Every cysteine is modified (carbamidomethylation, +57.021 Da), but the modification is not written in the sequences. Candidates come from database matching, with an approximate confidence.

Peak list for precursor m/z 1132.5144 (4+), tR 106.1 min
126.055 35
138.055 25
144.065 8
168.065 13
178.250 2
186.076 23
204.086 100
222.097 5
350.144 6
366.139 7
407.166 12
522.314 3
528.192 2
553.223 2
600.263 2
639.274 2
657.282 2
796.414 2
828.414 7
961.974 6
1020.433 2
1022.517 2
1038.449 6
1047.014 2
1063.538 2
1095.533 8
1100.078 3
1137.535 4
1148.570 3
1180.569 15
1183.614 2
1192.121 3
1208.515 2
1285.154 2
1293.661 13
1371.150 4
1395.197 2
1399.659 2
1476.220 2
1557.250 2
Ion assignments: no assignments
Likeliest peptide: no confident match
Precursor neutral mass: 4526.028 Da

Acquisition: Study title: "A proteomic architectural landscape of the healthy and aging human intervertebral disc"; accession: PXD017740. Taxonomy: Homo sapiens. Recorded for this sample: material: intervertebral disc; extract: 4M guanidine hydrochloride extract, tryptic peptides; fraction: high pH reversed-phase fraction 2. Proteins were subjected to digestion with trypsin. Fragmentation: HCD; instrument: Orbitrap Fusion Lumos.